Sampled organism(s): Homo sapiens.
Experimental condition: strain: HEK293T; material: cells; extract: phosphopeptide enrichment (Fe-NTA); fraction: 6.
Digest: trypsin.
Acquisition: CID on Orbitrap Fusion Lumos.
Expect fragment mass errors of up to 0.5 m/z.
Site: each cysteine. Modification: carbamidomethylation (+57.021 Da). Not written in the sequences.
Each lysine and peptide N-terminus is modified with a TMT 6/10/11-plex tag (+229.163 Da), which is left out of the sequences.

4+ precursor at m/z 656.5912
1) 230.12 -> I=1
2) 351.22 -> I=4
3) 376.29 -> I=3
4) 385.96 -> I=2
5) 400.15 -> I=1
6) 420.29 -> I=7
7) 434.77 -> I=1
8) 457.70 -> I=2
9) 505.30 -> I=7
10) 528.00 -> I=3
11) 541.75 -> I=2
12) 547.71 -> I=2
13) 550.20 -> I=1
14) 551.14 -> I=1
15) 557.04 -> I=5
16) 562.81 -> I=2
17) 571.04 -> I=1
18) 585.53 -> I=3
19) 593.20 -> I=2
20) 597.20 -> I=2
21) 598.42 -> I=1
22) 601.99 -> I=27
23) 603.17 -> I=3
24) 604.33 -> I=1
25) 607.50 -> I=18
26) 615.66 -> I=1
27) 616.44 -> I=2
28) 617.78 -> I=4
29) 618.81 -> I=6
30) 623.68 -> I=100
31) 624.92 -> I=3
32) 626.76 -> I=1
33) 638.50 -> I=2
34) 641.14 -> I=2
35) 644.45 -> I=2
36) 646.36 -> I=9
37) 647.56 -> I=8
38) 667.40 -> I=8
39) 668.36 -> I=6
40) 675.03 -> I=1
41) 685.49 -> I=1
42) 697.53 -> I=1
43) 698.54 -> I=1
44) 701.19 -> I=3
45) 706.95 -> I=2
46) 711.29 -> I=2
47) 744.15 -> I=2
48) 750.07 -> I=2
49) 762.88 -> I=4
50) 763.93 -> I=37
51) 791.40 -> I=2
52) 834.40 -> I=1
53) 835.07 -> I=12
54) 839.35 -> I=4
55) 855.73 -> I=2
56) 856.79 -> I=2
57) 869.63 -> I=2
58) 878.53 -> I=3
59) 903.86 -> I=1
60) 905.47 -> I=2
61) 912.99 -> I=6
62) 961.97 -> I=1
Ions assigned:
351.22: y4++
376.29: y1
385.96: y5-H3PO4++
505.30: y2
562.81: b9++
646.36: b11-H2O++
762.88: b13++
791.40: b14++
835.07: b15++
878.53: b16++
912.99: b17-H3PO4++
Rank 1: GSSPSIRPIQGSQGSSS(+79.97)PVEK, probability 90%
Elemental formula: C102[13C]8H186N29[15N]2O40P | Theoretical neutral mass: 2622.3420 Da | Mass error: -2.4 ppm | Cleavages seen: 8 of 20 | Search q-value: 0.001 | Taxon: Homo sapiens | Neutral mass: 2622.336 Da